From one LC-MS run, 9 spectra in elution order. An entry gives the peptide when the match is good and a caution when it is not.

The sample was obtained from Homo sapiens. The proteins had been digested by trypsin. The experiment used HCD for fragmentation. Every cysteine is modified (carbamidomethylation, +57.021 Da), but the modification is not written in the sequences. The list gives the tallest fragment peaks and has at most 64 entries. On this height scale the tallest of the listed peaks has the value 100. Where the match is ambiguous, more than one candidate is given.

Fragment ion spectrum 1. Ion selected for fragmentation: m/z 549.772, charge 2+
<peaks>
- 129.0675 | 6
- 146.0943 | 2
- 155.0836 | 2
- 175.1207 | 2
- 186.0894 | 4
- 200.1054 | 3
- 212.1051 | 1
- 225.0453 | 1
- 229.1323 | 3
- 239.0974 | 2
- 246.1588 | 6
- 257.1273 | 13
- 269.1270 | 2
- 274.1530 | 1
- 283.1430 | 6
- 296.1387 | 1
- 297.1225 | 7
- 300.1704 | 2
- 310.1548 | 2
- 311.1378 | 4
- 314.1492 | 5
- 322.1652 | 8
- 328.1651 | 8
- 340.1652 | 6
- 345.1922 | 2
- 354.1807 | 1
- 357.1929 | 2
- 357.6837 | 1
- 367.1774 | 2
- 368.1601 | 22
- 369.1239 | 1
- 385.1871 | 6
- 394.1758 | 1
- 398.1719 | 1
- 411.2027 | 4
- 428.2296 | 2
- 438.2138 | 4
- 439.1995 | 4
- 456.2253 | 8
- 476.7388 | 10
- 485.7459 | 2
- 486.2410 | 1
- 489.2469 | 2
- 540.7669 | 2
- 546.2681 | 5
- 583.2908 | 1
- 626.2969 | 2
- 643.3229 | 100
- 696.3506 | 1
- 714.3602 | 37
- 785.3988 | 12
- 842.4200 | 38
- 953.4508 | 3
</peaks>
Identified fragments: y1 (175.12), y2 (246.16), y5 (489.25), y6 (546.27), y7 (643.32), y7^2 (322.17), y8 (714.36), y8^2 (357.68), y9 (785.40), y10 (842.42), y11^2 (485.75), b2 (129.07), b3 (257.13), b4 (314.15), b5 (385.19), b6 (456.23), y3-18 (357.19), y7-17 (626.30), y8-18 (696.35), y11-17 (953.45), y11-18^2 (476.74), b4-18 (296.14), b4-17 (297.12), b5-18 (367.18), b5-17 (368.16), b6-18 (438.21), b6-17 (439.20), a3 (229.13), a6 (428.23), parent-18^2 (540.77), PG internal (155.08), QG internal (186.09), AQ internal (200.11), PGG internal (212.11), PGGG internal (269.13), APGG internal (283.14), AQGA internal (328.17), PGGGE internal (398.17)
Putative peptide: GAQGAAPGGGEAR (prob. 99%)
Matched intensity: 91%; Organism: Homo sapiens

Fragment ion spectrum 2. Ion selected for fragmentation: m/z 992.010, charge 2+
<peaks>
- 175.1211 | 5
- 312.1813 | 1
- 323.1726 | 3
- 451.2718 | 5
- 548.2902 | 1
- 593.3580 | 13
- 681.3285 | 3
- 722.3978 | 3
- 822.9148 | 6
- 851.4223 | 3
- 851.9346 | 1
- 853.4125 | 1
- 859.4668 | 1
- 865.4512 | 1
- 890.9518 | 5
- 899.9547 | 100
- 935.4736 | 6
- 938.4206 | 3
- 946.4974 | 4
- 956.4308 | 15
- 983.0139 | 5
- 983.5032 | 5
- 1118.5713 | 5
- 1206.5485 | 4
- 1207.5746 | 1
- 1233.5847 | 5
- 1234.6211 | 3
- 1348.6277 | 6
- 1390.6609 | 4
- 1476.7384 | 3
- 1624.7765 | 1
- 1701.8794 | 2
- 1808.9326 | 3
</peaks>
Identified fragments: y1 (175.12), y2 (312.18), y5 (593.36), y6 (722.40), y7 (859.47), y8 (946.50), y10 (1118.57), y12 (1348.63), y13 (1476.74), y15^2 (822.91), y16^2 (851.42), y17^2 (899.95), y18^2 (935.47), b9 (865.45), b14 (1390.66), b18 (1808.93), y17-18^2 (890.95), parent-18^2 (983.01), parent-17^2 (983.50), APGP internal (323.17), PGPAK internal (451.27)
Putative peptide: LAPGPAKDDTASHEPALHR (prob. 99%)
Matched intensity: 82%; Organism: Homo sapiens

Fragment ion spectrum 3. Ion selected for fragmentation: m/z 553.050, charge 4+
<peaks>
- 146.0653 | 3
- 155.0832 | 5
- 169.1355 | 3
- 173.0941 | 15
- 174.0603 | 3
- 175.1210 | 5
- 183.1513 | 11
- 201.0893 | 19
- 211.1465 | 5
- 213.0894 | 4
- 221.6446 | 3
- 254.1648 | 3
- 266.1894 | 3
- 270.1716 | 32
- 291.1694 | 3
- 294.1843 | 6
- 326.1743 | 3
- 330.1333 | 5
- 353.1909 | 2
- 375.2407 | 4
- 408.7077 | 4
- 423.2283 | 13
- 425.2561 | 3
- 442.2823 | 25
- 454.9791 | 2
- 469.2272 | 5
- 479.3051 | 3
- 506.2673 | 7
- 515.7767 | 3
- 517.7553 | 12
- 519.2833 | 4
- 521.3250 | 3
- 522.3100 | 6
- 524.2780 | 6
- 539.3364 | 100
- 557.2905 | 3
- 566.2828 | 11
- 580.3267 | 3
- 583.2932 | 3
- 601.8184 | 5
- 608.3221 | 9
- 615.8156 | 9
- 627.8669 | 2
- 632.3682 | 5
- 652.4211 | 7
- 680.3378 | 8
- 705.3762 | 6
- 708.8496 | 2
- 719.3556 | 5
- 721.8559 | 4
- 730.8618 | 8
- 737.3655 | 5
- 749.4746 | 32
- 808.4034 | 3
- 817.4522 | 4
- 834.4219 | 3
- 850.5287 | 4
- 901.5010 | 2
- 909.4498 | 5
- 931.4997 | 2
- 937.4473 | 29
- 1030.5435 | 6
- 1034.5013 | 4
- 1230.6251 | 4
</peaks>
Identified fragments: y1 (175.12), y4 (442.28), y4^2 (221.64), y5 (539.34), y5^2 (270.17), y6 (652.42), y7 (749.47), y7^2 (375.24), y8 (850.53), b2 (201.09), b3 (330.13), b5 (583.29), b6 (680.34), b7 (808.40), b8 (937.45), b8^2 (469.23), b9 (1034.50), b9^2 (517.76), b10^2 (566.28), b11 (1230.63), b11^2 (615.82), b13^2 (730.86), y4-17 (425.26), y5-17 (522.31), y12-18^2 (627.87), b13-18^2 (721.86), a2 (173.09), a8 (909.45), PG internal (155.08), PL-28 internal (183.15), PL internal (211.15), PR internal (254.16), PPV internal (294.18), PVE internal (326.17), EPPV internal (423.23), PPVET internal (524.28), PRPQE internal (608.32), PRPQEP internal (705.38)
Putative peptide: AEEPRPQEPPVETPLPPGLR (prob. 99%)
Matched intensity: 82%; Organism: Homo sapiens

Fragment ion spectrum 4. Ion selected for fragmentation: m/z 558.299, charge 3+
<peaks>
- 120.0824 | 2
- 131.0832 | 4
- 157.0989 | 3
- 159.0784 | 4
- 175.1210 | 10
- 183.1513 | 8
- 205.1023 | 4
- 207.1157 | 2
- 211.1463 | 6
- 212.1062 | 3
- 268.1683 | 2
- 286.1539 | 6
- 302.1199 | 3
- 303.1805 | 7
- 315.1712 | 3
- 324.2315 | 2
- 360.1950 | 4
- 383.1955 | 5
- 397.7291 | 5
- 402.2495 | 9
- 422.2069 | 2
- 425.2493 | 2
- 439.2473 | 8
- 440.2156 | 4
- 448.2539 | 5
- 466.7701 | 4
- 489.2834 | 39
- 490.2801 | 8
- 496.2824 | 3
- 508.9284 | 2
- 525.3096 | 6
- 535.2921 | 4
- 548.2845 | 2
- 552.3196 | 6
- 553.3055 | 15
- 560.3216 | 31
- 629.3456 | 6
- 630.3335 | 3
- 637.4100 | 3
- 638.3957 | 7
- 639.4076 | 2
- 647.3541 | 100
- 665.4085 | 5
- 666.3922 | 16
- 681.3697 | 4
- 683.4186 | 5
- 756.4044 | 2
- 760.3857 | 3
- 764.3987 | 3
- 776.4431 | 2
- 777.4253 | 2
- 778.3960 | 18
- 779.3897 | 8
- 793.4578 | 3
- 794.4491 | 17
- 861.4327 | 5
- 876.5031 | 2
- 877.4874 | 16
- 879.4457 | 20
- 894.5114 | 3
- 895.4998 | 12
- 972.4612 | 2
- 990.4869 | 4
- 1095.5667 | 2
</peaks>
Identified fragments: y1 (175.12), y2 (303.18), y3 (402.25), y4 (489.28), y5 (560.32), y6 (647.35), y7 (778.40), y8 (879.45), b2 (211.15), b3 (324.23), b5 (496.28), b6 (553.31), b7 (666.39), b8 (794.45), b9 (895.50), y2-17 (286.15), y6-18 (629.35), y6-17 (630.33), y7-18 (760.39), y8-18 (861.43), y9-17 (990.49), b6-18 (535.29), b8-18 (776.44), b8-17 (777.43), b9-18 (877.49), b11-18 (1095.57), a2 (183.15), a6 (525.31), a7 (638.40), SA-28 internal (131.08), SA internal (159.08), PLG internal (268.17), SVQ internal (315.17), PLGN[Deamidated] internal (383.20), PLGN[Deamidated]G internal (440.22)
Putative peptide: LPLGN[Deamidated]GIQTMSASVQR (prob. 98%)
Matched intensity: 79%; Organism: Homo sapiens

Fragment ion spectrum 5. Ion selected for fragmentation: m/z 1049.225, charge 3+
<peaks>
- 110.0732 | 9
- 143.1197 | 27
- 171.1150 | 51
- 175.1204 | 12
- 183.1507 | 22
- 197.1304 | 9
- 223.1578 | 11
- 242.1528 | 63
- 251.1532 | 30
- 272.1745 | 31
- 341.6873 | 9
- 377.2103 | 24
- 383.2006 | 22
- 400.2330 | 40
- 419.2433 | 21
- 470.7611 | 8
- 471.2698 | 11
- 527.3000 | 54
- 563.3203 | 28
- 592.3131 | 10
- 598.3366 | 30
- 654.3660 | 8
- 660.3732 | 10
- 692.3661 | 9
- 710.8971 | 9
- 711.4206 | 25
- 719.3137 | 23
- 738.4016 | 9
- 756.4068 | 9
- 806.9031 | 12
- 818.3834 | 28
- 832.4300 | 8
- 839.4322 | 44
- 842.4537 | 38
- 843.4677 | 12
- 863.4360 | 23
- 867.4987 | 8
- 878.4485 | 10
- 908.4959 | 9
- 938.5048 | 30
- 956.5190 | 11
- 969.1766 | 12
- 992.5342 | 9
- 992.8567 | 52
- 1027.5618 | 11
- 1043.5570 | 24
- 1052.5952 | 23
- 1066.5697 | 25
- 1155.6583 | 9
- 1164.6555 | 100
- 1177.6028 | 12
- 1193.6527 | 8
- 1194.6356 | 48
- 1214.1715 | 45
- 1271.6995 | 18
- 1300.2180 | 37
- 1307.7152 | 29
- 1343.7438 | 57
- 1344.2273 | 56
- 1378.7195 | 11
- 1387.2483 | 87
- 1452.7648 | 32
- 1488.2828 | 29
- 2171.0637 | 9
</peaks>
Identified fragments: y6 (563.32), y7 (692.37), y8 (839.43), y9 (938.50), y10 (1066.57), y11 (1194.64), y12 (1307.72), y12^2 (654.37), y13^2 (710.90), y23^2 (1164.66), y24^2 (1214.17), y25^2 (1271.70), y26^2 (1300.22), y27^2 (1343.74), y28^2 (1387.25), y29^2 (1452.76), y30^2 (1488.28), b2 (171.12), b3 (242.15), b8 (719.31), b9 (818.38), b18^2 (806.90), b19^2 (863.44), y11-17 (1177.60), y23-18^2 (1155.66), y28-17^2 (1378.72), a2 (143.12), parent-17^3 (1043.56), VP internal (197.13)
Putative peptide: AVAMSSGDVPGARGAVEGILIQQVFESGGSKK (prob. 90%)
Matched intensity: 58%; Organism: Homo sapiens

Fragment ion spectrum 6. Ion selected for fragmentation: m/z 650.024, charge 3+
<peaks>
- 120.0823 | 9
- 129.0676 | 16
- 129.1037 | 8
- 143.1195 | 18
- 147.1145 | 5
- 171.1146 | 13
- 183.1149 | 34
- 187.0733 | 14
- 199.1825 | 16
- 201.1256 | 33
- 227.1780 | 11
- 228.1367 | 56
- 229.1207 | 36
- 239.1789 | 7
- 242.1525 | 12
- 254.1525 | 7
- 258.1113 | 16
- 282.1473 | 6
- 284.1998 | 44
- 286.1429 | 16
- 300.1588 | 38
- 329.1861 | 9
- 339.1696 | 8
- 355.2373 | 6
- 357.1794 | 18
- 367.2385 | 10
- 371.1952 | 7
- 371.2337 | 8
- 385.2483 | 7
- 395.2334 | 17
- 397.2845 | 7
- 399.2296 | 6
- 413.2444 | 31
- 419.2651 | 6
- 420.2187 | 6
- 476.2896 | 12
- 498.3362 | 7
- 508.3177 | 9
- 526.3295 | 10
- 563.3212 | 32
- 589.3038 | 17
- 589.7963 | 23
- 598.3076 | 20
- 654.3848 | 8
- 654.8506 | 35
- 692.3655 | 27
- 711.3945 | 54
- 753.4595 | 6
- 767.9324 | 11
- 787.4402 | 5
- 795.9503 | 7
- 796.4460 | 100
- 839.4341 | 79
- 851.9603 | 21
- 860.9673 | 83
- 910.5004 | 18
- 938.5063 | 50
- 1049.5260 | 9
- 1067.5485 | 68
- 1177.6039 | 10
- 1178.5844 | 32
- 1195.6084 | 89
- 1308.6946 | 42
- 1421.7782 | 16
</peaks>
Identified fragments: y1 (147.11), y4 (419.27), y5 (476.29), y6 (563.32), y7 (692.37), y8 (839.43), y8^2 (420.22), y9 (938.51), y10 (1067.55), y11 (1195.61), y11^2 (598.31), y12 (1308.69), y12^2 (654.85), y13 (1421.78), y13^2 (711.39), y14^2 (767.93), y15^2 (796.45), y16^2 (860.97), y17^2 (910.50), b2 (129.07), b3 (228.14), b4 (357.18), b8 (753.46), y1-18 (129.10), y11-18 (1177.60), y11-17 (1178.58), y11-18^2 (589.30), y11-17^2 (589.80), y15-18^2 (787.44), y16-18^2 (851.96), b4-18 (339.17), a4 (329.19), AV-28 internal (143.12), AV internal (171.11), EG internal (187.07), IL-28 internal (199.18), VE-28 internal (201.13), IL internal (227.18), VE internal (229.12), IQ internal (242.15), QQ[Deamidated] internal (258.11), AVE-18 internal (282.15), GIL internal (284.20), VEG internal (286.14), AVE internal (300.16), LIQ internal (355.24), IQQ[Deamidated] internal (371.20), GILI internal (397.28), VEGI internal (399.23), EGIL internal (413.24), imm F (120.08)
Putative peptide: GAVEGILIQQ[Deamidated]VFESGGSKK (prob. 98%)
Matched intensity: 91%; Organism: Homo sapiens

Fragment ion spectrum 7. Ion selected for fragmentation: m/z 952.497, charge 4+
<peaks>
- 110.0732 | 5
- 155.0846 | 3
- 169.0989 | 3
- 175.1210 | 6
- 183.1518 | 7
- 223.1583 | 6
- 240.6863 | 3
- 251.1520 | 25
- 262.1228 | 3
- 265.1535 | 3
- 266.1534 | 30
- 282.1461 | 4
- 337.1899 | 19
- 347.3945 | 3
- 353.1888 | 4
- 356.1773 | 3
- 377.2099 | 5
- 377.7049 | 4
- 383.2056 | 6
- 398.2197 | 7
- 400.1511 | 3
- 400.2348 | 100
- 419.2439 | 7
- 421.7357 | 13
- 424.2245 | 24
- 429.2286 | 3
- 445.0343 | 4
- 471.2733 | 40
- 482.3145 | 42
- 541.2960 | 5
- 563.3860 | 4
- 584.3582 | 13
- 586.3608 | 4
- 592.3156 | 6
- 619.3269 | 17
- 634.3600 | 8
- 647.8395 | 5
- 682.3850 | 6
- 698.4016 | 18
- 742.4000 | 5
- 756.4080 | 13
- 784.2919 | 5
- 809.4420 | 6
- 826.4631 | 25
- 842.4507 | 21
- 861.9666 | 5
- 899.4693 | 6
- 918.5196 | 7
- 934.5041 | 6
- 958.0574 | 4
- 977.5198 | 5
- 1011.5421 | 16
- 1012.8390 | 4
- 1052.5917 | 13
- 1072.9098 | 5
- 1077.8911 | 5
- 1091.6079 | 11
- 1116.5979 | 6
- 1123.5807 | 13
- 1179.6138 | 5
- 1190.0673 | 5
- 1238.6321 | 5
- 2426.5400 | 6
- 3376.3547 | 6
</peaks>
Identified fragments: y1 (175.12), y4 (400.23), y5 (471.27), y6 (584.36), y7 (698.40), y8 (826.46), y10 (1011.54), y12^2 (619.33), y13^2 (647.84), b2 (251.15), b4 (419.24), b9 (842.45), b9^2 (421.74), b11 (1052.59), y4-17 (383.21), y8-17 (809.44), b7-18 (682.39), b8-18^2 (377.21), a2 (223.16), PG internal (155.08), PA internal (169.10), PAP internal (266.15), PPS internal (282.15), APPS internal (353.19), PPSAA internal (424.22), imm H (110.07)
Putative peptide: HLPAPPSAAPLPGLDSSALHPLLCVGPEGQQNLAPGAR with an M+1 precursor (prob. 90%)
Matched intensity: 62%; Organism: Homo sapiens

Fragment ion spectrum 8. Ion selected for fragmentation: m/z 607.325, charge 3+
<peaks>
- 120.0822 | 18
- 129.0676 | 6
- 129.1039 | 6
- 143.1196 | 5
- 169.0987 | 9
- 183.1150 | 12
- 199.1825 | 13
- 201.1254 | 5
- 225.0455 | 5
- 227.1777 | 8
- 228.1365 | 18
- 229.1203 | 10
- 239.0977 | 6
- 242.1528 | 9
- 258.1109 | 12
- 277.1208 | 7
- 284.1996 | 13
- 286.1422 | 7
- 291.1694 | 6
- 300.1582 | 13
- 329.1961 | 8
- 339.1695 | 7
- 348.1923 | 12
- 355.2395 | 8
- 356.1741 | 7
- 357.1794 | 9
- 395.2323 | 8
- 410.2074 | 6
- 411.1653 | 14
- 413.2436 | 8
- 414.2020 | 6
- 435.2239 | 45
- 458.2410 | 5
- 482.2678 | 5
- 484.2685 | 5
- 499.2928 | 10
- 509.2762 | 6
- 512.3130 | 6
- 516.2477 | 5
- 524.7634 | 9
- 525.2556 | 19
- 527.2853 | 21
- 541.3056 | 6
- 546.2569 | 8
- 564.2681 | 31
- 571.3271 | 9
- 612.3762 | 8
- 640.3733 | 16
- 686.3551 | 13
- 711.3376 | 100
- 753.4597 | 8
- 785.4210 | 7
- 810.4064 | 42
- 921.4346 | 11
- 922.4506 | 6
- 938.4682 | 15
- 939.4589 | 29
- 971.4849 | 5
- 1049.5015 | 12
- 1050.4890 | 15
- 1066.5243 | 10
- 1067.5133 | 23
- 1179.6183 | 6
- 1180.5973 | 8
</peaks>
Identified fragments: y3 (291.17), y4 (348.19), y5 (435.22), y6 (564.27), y7 (711.34), y7^2 (356.17), y8 (810.41), y9 (939.46), y10 (1067.51), y11 (1180.60), b2 (129.07), b3 (228.14), b4 (357.18), b5 (414.20), b6 (527.29), b7 (640.37), b8 (753.46), y1-18 (129.10), y6-18 (546.26), y9-18 (921.43), y10-18 (1049.50), y10-17 (1050.49), y10-18^2 (525.26), b4-18 (339.17), b6-18 (509.28), a6 (499.29), a7 (612.38), IL-28 internal (199.18), VE-28 internal (201.13), IL internal (227.18), VE internal (229.12), IQ internal (242.15), QQ[Deamidated] internal (258.11), FE internal (277.12), GIL internal (284.20), VEG internal (286.14), AVE internal (300.16), LIQ internal (355.24), EGIL internal (413.24), imm F (120.08)
Putative peptide: GAVEGILIQQ[Deamidated]VFESGGSK (prob. 60%); GAVEGILIQ[Deamidated]QVFESGGSK (prob. 35%)
Organism: Homo sapiens

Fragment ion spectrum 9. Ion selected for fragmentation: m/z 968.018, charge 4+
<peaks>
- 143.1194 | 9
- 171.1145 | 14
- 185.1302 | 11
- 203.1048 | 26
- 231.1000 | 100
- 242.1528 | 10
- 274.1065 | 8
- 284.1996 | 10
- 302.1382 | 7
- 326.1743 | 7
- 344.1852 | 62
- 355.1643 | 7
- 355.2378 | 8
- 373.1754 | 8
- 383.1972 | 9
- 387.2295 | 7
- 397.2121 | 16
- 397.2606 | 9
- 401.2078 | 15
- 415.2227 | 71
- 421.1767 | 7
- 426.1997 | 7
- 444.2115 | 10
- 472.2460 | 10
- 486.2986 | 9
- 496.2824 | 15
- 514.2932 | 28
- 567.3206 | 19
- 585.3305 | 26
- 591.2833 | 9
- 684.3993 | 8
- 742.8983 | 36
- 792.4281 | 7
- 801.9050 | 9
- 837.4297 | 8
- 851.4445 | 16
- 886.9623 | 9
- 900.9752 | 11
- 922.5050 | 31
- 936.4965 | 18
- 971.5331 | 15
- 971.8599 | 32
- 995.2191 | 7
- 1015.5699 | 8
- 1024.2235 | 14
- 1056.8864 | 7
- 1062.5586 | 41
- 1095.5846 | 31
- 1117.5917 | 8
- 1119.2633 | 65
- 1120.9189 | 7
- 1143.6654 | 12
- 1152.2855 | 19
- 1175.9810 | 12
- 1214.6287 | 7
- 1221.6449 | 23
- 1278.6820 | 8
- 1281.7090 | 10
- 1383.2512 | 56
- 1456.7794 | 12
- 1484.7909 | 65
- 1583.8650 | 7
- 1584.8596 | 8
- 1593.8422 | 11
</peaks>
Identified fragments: y3 (397.26), y8 (1015.57), y9 (1143.67), y12 (1484.79), y12^2 (742.90), y13 (1583.87), y13^2 (792.43), y19^2 (1117.59), y21^2 (1221.64), y24^2 (1383.25), y24^3 (922.51), y25^2 (1456.78), y25^3 (971.53), y27^3 (1024.22), y28^3 (1062.56), y29^3 (1095.58), y30^3 (1119.26), y31^3 (1152.29), b2 (231.10), b3 (344.19), b4 (415.22), b5 (514.29), b6 (585.33), b7 (684.40), b3-18 (326.17), b4-18 (397.21), b5-18 (496.28), b6-18 (567.32), a2 (203.10), a4 (387.23), a5 (486.30), AV-28 internal (143.12), AV internal (171.11), IA internal (185.13), AVA internal (242.15), DSA internal (274.11), IAV internal (284.20), VDS internal (302.14), EDK-18 internal (355.16), IAVA internal (355.24), EDK internal (373.18), DSAF internal (421.18), QETL internal (472.25), y25^3 iso1 (971.86), y13 iso1 (1584.86)
Putative peptide: TEIAVAVDSAFPLLHALADHDVVPEDKFQETLHLK (prob. 90%)
Matched intensity: 84%; Organism: Homo sapiens